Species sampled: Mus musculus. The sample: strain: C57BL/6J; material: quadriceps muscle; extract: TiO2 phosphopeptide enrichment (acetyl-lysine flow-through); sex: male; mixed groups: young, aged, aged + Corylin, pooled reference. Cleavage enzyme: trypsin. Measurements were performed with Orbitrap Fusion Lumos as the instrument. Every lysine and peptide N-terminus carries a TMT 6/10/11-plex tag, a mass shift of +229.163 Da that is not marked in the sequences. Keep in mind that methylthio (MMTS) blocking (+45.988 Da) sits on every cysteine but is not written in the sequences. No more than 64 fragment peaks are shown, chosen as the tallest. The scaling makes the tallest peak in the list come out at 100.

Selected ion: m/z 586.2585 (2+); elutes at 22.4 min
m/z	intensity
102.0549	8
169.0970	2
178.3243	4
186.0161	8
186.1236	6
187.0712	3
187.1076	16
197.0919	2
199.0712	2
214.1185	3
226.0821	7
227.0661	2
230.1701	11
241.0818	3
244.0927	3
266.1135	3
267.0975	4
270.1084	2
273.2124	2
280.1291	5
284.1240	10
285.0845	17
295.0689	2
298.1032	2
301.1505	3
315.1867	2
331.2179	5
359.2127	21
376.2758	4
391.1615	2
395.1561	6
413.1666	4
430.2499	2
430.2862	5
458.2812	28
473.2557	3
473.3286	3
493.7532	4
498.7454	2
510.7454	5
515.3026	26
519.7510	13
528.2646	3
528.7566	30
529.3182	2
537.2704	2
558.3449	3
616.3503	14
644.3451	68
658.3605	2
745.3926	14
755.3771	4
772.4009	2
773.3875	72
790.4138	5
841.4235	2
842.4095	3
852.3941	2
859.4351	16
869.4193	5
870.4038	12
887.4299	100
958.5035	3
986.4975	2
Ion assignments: 186.0161 -> y1; 285.0845 -> y2; 359.2127 -> b1; 458.2812 -> b2; 515.3026 -> b3; 644.3451 -> b4; 773.3875 -> b5; 887.4299 -> b6; 986.4975 -> b7; 187.1076 -> y2-H3PO4; 301.1505 -> y3-H3PO4; 755.3771 -> b5-H2O; 869.4193 -> b6-H2O; 870.4038 -> b6-NH3; 331.2179 -> a1; 430.2862 -> a2; 616.3503 -> a4; 745.3926 -> a5; 859.4351 -> a6; 958.5035 -> a7; 537.2704 -> prec-H3PO4++; 186.1236 -> int(NV-CO); 187.0712 -> int(GE); 214.1185 -> int(NV); 226.0821 -> int(EN-H2O); 244.0927 -> int(EN); 102.0549 -> immonium E; 230.1701 -> intact tag
Peptide call: EVGEENVS[Phospho] [almost certain, 99%]
Modified residues: phosphorylation on S8
Molecular formula: C42[13C]4H76N10[15N]O22P
Monoisotopic mass: 1170.5009 Da
Intensity explained: 77%
Bond coverage: 7 of 7
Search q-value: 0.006
Protein match: Histidine-rich calcium-binding protein (Hrc, Q9WVE4)
Protein positions: 97-104
Termini: one end was not made by the enzyme
Stretches of unproven order: none